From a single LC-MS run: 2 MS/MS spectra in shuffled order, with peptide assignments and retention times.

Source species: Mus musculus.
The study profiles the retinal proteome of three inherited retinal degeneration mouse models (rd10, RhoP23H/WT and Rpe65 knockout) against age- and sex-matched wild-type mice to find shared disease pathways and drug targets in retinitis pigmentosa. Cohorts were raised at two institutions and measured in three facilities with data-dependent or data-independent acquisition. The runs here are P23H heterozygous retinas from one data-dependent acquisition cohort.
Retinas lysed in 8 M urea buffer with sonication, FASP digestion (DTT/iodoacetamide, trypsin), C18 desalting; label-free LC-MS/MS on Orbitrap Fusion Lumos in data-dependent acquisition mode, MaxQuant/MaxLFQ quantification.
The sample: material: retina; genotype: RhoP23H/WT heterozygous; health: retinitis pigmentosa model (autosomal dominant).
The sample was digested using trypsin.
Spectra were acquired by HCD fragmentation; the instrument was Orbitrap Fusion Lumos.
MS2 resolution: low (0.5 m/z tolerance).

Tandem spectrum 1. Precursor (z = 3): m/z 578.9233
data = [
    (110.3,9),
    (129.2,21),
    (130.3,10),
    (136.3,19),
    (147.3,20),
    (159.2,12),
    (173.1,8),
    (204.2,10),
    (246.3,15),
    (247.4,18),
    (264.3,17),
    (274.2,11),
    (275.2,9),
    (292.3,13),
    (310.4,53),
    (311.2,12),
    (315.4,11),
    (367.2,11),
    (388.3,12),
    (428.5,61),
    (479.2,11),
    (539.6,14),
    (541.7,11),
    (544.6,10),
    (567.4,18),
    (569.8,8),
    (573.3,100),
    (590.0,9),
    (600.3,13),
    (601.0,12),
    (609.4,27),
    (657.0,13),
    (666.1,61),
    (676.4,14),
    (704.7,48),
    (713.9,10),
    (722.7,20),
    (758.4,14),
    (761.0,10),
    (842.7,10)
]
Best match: QYILEC(+57.02)DHHGGDYK
Reliability: 99%
Other contenders: none found
Fragment assignments: immonium H 110.3, y1-H2O 129.2, immonium Y 136.3, y1 147.3, a2 264.3, b2-H2O 274.2, b2 292.3, y2 310.4, prec-H2O 3+ 573.3, b9-H2O 2+ 590.0, y10 2+ 609.4, y11 2+ 666.1, y6 676.4, b12-H2O 2+ 704.7, y12 2+ 722.7
Eluted at 41.7 min

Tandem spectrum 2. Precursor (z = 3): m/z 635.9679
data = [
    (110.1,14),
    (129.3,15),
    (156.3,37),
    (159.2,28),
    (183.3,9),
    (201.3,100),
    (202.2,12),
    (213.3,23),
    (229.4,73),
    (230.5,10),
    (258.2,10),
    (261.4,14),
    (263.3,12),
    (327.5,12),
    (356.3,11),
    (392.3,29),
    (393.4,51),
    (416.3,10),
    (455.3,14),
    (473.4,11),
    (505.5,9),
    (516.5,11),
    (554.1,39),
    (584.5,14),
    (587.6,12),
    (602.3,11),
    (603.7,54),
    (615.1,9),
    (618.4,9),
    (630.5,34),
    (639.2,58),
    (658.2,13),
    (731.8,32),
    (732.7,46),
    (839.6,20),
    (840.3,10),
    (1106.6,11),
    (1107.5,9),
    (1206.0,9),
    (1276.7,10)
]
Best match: VEGGTWAVYERPNFSGH
Reliability: 99%
Other contenders: none found
Fragment assignments: immonium H 110.1, y1 156.3, immonium W 159.2, a2 201.3, y2 213.3, b2 229.4, a3 258.2, a5 416.3, b9-H2O 2+ 473.4, y9 2+ 554.1, y10 2+ 603.7, y11 2+ 639.2, y12 2+ 731.8, y15 2+ 839.6, y9 1106.6, y9 isotope 1107.5, y11 1276.7
Eluted at 53.7 min